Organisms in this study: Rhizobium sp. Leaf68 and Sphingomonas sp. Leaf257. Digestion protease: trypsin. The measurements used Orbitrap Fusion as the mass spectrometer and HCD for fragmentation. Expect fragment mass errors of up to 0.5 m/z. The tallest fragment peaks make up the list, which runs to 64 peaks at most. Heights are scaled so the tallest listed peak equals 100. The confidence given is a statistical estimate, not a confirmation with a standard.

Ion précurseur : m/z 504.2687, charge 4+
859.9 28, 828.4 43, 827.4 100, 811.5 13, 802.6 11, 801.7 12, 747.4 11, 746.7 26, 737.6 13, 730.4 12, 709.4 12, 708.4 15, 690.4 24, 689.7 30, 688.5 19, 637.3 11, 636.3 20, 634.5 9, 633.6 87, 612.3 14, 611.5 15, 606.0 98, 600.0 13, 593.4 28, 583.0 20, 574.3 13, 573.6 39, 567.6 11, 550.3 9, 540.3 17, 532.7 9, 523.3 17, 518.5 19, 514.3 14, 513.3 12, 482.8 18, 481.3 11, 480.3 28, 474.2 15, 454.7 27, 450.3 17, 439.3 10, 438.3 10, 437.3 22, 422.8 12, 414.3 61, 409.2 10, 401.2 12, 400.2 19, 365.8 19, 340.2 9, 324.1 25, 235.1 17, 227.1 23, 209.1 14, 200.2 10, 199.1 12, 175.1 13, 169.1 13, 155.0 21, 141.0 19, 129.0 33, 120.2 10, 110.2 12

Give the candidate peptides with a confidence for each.
1. AGAPPEILTEAHPHIGTFR - secure, 99%

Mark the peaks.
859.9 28 unassigned, 828.4 43 y7 13C, 827.4 100 y7, 811.5 13 unassigned, 802.6 11 unassigned, 801.7 12 unassigned, 747.4 11 unassigned, 746.7 26 y13++, 737.6 13 unassigned, 730.4 12 y6, 709.4 12 unassigned, 708.4 15 unassigned, 690.4 24 unassigned, 689.7 30 y12++, 688.5 19 unassigned, 637.3 11 b7 13C, 636.3 20 b7, 634.5 9 unassigned, 633.6 87 y11++, 612.3 14 unassigned, 611.5 15 unassigned, 606.0 98 y16+++, 600.0 13 unassigned, 593.4 28 y5, 583.0 20 y10++, 574.3 13 unassigned, 573.6 39 y15+++, 567.6 11 unassigned, 550.3 9 unassigned, 540.3 17 unassigned, 532.7 9 unassigned, 523.3 17 b6, 518.5 19 y9++, 514.3 14 unassigned, 513.3 12 unassigned, 482.8 18 unassigned, 481.3 11 y4 13C, 480.3 28 y4, 474.2 15 unassigned, 454.7 27 unassigned, 450.3 17 unassigned, 439.3 10 unassigned, 438.3 10 unassigned, 437.3 22 unassigned, 422.8 12 unassigned, 414.3 61 y7++, 409.2 10 unassigned, 401.2 12 unassigned, 400.2 19 unassigned, 365.8 19 y6++, 340.2 9 unassigned, 324.1 25 unassigned, 235.1 17 unassigned, 227.1 23 unassigned, 209.1 14 unassigned, 200.2 10 unassigned, 199.1 12 unassigned, 175.1 13 y1, 169.1 13 unassigned, 155.0 21 unassigned, 141.0 19 unassigned, 129.0 33 b2, 120.2 10 immonium F, 110.2 12 unassigned

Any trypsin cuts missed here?
Zero.

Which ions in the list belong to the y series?
y1, y4, y5, y6, y7, y9, y10, y11, y12, y13, y15 and y16.